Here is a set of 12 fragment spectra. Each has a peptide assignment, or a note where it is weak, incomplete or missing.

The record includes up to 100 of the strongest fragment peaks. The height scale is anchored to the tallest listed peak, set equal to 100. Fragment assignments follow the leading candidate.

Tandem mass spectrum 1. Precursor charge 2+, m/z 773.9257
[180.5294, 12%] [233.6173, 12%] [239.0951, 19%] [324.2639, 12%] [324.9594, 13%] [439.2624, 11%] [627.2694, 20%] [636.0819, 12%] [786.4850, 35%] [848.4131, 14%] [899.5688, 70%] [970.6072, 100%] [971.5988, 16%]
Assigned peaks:
970.6072	y9
899.5688	y8
786.4850	y7
Candidate peptides:
- DSSSSIAIATVNLIR 0.60

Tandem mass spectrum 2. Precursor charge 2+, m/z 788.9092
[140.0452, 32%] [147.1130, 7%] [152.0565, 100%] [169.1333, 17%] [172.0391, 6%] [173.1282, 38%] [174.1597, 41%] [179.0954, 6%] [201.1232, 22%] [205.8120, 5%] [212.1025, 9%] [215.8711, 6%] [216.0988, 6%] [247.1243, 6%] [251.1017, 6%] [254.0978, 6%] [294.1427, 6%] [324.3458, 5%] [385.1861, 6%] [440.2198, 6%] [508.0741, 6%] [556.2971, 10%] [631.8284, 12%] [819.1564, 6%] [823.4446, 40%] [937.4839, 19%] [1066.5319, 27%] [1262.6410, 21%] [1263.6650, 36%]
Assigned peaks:
823.4446	y7
173.1282	a2
1066.5319	y9
201.1232	b2
1262.6410	y11
937.4839	y8
631.8284	y11²⁺
Candidate peptides:
- SINPVENPAVFSFR 0.90

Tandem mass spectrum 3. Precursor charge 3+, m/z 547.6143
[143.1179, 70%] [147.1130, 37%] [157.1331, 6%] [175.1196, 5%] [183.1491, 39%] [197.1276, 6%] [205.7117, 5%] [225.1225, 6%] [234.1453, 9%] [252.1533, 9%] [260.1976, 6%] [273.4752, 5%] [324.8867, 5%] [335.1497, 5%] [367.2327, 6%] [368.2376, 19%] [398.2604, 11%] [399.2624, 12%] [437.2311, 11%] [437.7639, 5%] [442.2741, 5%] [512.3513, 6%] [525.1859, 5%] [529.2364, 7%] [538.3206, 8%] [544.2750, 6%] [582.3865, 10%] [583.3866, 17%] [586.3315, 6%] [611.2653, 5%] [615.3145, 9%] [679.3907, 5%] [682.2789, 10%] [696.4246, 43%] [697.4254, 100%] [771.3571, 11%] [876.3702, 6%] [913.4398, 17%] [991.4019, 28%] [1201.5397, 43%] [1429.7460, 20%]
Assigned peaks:
147.1130	y1
913.4398	b8
771.3571	b6
234.1453	y2
615.3145	y5
529.2364	b4
544.2750	y4
Candidate peptides:
- ERQDLEAALAFYSK 0.90

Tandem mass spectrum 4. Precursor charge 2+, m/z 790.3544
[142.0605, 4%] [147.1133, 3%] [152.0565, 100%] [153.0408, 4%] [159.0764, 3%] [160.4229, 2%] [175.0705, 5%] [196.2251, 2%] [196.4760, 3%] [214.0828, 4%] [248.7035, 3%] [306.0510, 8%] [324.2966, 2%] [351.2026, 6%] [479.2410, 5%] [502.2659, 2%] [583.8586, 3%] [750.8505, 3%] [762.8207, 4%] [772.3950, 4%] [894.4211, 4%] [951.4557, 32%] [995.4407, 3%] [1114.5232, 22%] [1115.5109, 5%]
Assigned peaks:
951.4557	y9
1114.5232	y10
351.2026	y3
175.0705	b2
214.0828	b3-H2O
894.4211	y8
147.1133	y1
Candidate peptides:
- SSGSFYGSNNVEGFK 0.90

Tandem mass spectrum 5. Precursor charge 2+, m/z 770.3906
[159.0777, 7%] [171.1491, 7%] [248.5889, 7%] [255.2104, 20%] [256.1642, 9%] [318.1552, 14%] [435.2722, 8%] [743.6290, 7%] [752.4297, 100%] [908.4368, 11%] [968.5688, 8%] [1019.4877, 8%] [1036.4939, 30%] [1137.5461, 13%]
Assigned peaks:
1036.4939	y10
1137.5461	y11
908.4368	y8
256.1642	b3
1019.4877	y10-NH3
171.1491	a2
Candidate peptides:
- VVGFTGAGVFGNVC[Carbamidomethyl]R 0.90

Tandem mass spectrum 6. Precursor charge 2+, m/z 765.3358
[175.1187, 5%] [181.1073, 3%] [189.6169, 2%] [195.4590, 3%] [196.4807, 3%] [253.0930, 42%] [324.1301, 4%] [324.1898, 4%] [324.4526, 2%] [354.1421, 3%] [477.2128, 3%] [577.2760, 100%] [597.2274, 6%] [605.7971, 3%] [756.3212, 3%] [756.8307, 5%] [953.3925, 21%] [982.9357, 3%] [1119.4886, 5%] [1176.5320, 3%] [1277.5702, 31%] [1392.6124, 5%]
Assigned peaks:
577.2760	y5
253.0930	b2
1277.5702	y12
953.3925	b9
597.2274	b6
1392.6124	y13
175.1187	y1
756.8307	p-NH3²⁺
1176.5320	y11
756.3212	p-H2O²⁺
354.1421	b3
Candidate peptides:
- HDTGADQIDPSSMR 0.99

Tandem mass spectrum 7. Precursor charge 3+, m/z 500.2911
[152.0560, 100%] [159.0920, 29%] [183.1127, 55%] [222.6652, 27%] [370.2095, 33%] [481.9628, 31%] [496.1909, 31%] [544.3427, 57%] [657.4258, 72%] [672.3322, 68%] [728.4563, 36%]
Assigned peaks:
657.4258	y6
672.3322	b7
544.3427	y5
728.4563	y7
370.2095	internal AIAN
Candidate peptides:
- SQNVTAAVAIANIVK 0.90

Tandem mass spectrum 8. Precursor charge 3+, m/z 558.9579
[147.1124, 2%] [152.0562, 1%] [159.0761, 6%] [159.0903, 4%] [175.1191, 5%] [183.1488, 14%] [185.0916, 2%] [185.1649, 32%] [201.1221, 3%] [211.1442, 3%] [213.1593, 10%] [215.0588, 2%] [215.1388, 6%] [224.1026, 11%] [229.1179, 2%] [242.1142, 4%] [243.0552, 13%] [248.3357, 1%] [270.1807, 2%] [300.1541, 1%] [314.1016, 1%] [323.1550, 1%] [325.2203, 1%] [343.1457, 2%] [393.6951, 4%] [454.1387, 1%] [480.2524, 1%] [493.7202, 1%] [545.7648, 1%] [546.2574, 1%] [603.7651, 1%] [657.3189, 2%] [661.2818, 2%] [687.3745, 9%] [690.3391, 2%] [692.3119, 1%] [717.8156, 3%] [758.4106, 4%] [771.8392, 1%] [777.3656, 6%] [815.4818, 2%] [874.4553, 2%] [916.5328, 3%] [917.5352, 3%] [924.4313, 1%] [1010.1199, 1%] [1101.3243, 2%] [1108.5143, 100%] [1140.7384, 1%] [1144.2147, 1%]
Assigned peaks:
1108.5143	y9
185.1649	a2
183.1488	internal PI-CO
224.1026	internal GSP-H2O
213.1593	b2
777.3656	y6
175.1191	y1
242.1142	internal GSP
211.1442	internal PI
270.1807	b3
185.0916	internal SP
924.4313	y7
Candidate peptides:
- LVGSPIPSFSHTYNR 0.99

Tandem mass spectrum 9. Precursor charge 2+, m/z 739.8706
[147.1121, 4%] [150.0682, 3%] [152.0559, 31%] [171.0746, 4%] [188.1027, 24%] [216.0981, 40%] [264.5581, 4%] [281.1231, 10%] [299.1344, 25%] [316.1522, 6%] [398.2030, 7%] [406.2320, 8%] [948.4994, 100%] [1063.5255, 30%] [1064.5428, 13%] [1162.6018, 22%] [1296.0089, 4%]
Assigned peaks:
948.4994	y10
216.0981	b2
1063.5255	y11
299.1344	b3-H2O
188.1027	a2
1162.6018	y12
406.2320	y4
398.2030	b4-H2O
316.1522	internal TVD
147.1121	y1
Candidate peptides:
- NTTVDPSSSALASTK 0.90

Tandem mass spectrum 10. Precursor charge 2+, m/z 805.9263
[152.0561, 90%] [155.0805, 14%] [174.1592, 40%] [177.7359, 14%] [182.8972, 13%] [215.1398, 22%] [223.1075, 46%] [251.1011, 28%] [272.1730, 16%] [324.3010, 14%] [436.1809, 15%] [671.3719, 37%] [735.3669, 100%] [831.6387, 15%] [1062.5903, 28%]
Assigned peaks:
735.3669	y7
223.1075	a2
671.3719	y7-CH4SO
251.1011	b2
1062.5903	y10
215.1398	internal LT
436.1809	b4
Candidate peptides:
- SYGQLTIIPSGM[Oxidation]SLK 0.90

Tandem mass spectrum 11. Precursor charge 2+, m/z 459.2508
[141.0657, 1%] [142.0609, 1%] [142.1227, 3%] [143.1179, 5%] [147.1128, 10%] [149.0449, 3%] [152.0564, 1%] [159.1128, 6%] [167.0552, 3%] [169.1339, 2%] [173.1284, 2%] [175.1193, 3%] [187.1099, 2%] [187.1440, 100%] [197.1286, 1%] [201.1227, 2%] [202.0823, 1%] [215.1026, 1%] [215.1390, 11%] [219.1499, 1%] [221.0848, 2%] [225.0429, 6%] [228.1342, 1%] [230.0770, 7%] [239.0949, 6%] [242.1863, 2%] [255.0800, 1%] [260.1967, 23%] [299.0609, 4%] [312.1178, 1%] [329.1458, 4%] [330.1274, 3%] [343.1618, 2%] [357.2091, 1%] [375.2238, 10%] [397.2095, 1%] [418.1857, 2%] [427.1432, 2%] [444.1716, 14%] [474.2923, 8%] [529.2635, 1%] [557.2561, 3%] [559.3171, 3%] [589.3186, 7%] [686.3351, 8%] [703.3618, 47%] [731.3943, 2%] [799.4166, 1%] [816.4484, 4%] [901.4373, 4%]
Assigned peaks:
187.1440	a2
703.3618	y6
260.1967	y2
444.1716	internal NDVD
215.1390	b2
375.2238	y3
147.1128	y1
474.2923	y4
686.3351	y6-NH3
230.0770	internal ND
589.3186	y5
329.1458	internal NDV
816.4484	y7
330.1274	internal DVD
242.1863	y2-H2O
343.1618	internal LND
228.1342	internal LN
215.1026	internal DV
202.0823	internal ND-CO
197.1286	b2-H2O
357.2091	y3-H2O
799.4166	y7-NH3
Candidate peptides:
- TLNDVDLK 0.99

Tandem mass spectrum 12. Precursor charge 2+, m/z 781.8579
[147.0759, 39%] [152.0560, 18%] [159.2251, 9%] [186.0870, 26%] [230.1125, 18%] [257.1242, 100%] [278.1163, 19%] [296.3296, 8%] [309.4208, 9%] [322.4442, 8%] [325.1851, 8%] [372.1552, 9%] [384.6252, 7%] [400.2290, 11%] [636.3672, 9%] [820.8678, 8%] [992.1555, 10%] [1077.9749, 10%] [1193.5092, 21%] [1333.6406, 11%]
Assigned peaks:
257.1242	b3
147.0759	y1
186.0870	b2
1193.5092	y11
278.1163	y2
Candidate peptides:
- GQALPSSSSVNQEMQ 0.90

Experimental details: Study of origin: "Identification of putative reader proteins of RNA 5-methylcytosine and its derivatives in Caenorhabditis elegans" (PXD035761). Organism(s): Caenorhabditis elegans. Peptides were produced with trypsin as the protease. Measurements were performed with Q Exactive as the instrument. Multiply charged fragments may be listed at their singly charged m/z, since the data were charge-deconvoluted.